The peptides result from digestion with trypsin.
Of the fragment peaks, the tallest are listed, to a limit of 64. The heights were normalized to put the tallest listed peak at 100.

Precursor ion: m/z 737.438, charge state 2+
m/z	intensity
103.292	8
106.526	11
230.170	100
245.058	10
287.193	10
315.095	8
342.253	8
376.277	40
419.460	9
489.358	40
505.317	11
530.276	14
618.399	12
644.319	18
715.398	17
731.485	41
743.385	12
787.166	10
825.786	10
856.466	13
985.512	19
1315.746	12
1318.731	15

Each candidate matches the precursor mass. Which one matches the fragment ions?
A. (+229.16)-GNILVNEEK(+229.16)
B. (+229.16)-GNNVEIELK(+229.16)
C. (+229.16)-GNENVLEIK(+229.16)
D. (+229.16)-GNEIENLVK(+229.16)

Answer: C

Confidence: secure, 99%
Interpreted peaks:
  230.170 cleaved tag
  731.485 y4
  489.358 y2
  376.277 y1
  985.512 b7
  644.319 b4
  530.276 b3
  856.466 b6
  618.399 y3
  743.385 b5
  287.193 b1